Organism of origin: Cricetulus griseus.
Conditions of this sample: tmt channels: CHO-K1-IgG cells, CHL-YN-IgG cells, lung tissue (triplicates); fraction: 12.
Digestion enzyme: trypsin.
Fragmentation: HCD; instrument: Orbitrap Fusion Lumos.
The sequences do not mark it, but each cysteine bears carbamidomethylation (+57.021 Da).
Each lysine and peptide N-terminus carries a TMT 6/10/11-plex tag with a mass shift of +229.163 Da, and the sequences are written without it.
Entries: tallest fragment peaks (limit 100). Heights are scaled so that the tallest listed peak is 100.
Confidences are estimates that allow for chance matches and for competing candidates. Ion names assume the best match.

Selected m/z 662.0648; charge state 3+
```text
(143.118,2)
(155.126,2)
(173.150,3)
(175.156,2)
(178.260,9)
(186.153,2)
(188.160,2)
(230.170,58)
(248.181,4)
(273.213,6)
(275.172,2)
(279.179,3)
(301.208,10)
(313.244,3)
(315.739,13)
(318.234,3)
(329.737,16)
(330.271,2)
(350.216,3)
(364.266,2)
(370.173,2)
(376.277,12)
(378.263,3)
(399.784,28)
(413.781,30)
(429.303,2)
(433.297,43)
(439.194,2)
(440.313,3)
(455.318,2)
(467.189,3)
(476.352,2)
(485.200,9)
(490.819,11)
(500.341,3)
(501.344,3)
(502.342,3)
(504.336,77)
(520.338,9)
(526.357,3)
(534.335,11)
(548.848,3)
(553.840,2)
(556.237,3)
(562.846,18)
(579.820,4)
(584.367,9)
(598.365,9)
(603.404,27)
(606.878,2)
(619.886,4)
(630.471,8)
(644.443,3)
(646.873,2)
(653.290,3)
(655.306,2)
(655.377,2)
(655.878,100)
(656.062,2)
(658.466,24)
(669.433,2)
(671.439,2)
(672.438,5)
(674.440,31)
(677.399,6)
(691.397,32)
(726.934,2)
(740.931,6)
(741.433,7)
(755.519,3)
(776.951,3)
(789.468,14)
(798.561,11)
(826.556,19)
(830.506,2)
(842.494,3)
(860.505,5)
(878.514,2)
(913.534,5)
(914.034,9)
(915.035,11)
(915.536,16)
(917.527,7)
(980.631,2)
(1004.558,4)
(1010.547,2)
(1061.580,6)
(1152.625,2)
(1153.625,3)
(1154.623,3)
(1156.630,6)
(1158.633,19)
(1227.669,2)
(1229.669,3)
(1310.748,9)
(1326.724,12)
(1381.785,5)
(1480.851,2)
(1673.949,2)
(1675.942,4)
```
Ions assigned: 376.277 y1 +K, 433.297 y2 +G, 504.336 y3 +A, 603.404 y4 +V, 674.440 y5 +A, 789.468 y6 +D, 860.505 y7 +A, 917.527 y8 +G, 1004.558 y9 +S, 1061.580 y10 +G, 1158.633 y11 +P, 579.820 y11²⁺, 1229.669 y12 +A, 1326.724 y13 +P, 842.494 y14²⁺ +K, 301.208 b1 +A, 658.466 b2 +K, 329.737 b2²⁺, 755.519 b3 +P, 378.263 b3²⁺, 826.556 b4 +A, 413.781 b4²⁺, 980.631 b6 +PG, 490.819 b6²⁺, 534.335 b7²⁺ +S, 562.846 b8²⁺ +G, 598.365 b9²⁺ +A, 1310.748 b10 +D, 655.878 b10²⁺, 1381.785 b11 +A, 691.397 b11²⁺, 1480.851 b12 +V, 740.931 b12²⁺, 553.840 b8-H2O²⁺, 646.873 b10-H2O²⁺, 273.213 a1, 630.471 a2, 798.561 a4, 656.062 p-H2O³⁺, 370.173 int(PGSGA), 455.318 int(KP), 485.200 int(PGSGAD), 526.357 int(KPA), 230.170 tag ion, 741.433 b12²⁺ 13C
Sequences that fit: {"AKPAPGSGADAVAGK": "very strong"}
PTMs: only the fixed ones; Elemental formula: C79[13C]12H153N20[15N]3O25; Calculated monoisotopic mass: 1983.1722 Da; Intensity explained: 74%; Backbone bonds with an ion: 14 of 14; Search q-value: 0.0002; Order taken from the database: none